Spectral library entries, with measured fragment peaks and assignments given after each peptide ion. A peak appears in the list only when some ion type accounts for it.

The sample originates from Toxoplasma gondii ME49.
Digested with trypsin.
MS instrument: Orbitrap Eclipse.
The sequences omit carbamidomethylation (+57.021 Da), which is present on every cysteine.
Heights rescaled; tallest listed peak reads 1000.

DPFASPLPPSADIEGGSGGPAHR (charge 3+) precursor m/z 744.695
* 120.081 <208> (imm F)
* 175.119 <124> (y1)
* 185.092 <119> (a2)
* 213.088 <72> (b2)
* 229.118 <53> (internal DI)
* 360.156 <126> (b3)
* 371.157 <57> (internal PSAD)
* 431.194 <141> (b4)
* 468.210 <242> (internal PPSAD)
* 518.227 <126> (b5)
* 704.340 <66> (y15++)
* 704.837 <94> (y15++ 13C)
* 728.355 <155> (b7)
* 738.365 <77> (y8)
* 752.863 <1000> (y16++)
* 795.390 <278> (y9)
* 924.438 <198> (y10)
* 1037.525 <75> (y11)
* 1407.662 <160> (y15)
* 1504.697 <109> (y16)
Posterior probability: 99%

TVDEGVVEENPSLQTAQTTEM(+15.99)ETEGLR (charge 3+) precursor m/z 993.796
* 173.128 <509> (a2)
* 175.119 <694> (y1)
* 185.092 <316> (internal PS)
* 302.098 <599> (internal DEG)
* 316.151 <388> (b3)
* 345.223 <720> (y3)
* 401.169 <362> (internal VDEG)
* 426.234 <387> (internal PSLQ)
* 484.208 <583> (b5-H2O)
* 575.312 <640> (y5)
* 583.275 <604> (b6-H2O)
* 601.285 <403> (b6)
* 704.350 <397> (y6)
* 787.399 <399> (y7-CH4SO)
* 916.435 <511> (y8-CH4SO)
* 954.448 <585> (y17++)
* 980.431 <520> (y8)
* 1081.490 <461> (y9)
* 1118.537 <981> (y10-CH4SO)
* 1182.534 <860> (y10)
* 1246.597 <1000> (y11-CH4SO)
* 1310.581 <692> (y11)
* 1317.631 <484> (y12-CH4SO)
* 1381.638 <430> (y12)
* 1418.669 <669> (y13-CH4SO)
* 1482.678 <497> (y13)
Posterior probability: 99%

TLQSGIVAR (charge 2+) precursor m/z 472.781
* 84.044 <96> (imm Q-NH3)
* 86.096 <175> (imm L/I)
* 101.071 <253> (imm Q)
* 143.118 <70> (internal GI-CO)
* 171.113 <27> (internal GI)
* 175.119 <104> (y1)
* 187.144 <1000> (a2)
* 188.103 <17> (internal QS-CO)
* 198.088 <21> (internal QS-H2O)
* 215.139 <173> (b2)
* 216.098 <28> (internal QS)
* 229.129 <25> (y2-NH3)
* 242.150 <37> (internal LQ)
* 246.156 <86> (y2)
* 258.145 <21> (internal SGI)
* 328.199 <36> (y3-NH3)
* 343.200 <23> (b3)
* 345.225 <158> (y3)
* 356.710 <300> (y7-H2O++)
* 386.202 <14> (internal LQSG)
* 458.307 <21> (y4)
* 515.331 <210> (y5)
* 584.350 <25> (y6-H2O)
* 602.363 <698> (y6)
* 712.411 <115> (y7-H2O)
* 713.394 <207> (y7-NH3)
* 730.421 <932> (y7)
* 843.505 <21> (y8)
Posterior probability: 99%

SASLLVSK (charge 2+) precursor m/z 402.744
* 72.081 <23> (imm V)
* 84.081 <203> (imm K-NH3)
* 86.096 <1000> (imm L/I)
* 129.102 <269> (y1-H2O)
* 130.086 <137> (y1-NH3)
* 131.081 <339> (a2)
* 141.066 <479> (b2-H2O)
* 147.113 <236> (y1)
* 159.076 <394> (b2)
* 215.139 <47> (y4-NH3++)
* 216.135 <24> (y2-H2O)
* 234.145 <141> (y2)
* 254.151 <65> (internal ASL-H2O)
* 272.161 <53> (internal ASL)
* 314.208 <111> (internal SLL)
* 333.214 <80> (y3)
* 341.183 <84> (b4-H2O)
* 359.193 <95> (b4)
* 446.298 <61> (y4)
* 454.266 <24> (b5-H2O)
* 559.383 <38> (y5)
* 646.412 <88> (y6)
Posterior probability: 99%

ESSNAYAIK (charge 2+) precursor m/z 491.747
* 84.044 <367> (imm E-H2O)
* 84.080 <388> (imm K-NH3)
* 86.096 <428> (imm L/I)
* 87.055 <114> (imm N)
* 102.055 <425> (a1)
* 129.102 <585> (y1-H2O)
* 130.086 <487> (y1-NH3)
* 136.075 <194> (imm Y)
* 147.113 <1000> (y1)
* 186.087 <126> (internal NA)
* 189.087 <268> (a2)
* 199.071 <390> (b2-H2O)
* 202.081 <294> (internal SN)
* 235.108 <205> (internal AY)
* 260.197 <480> (y2)
* 306.146 <396> (internal AYA)
* 331.234 <690> (y3)
* 349.151 <131> (internal NAY)
* 400.146 <222> (b4-H2O)
* 471.183 <564> (b5-H2O)
* 494.297 <696> (y4)
* 565.336 <513> (y5)
* 679.379 <390> (y6)
* 749.380 <182> (y7-NH3)
* 766.409 <460> (y7)
Posterior probability: 99%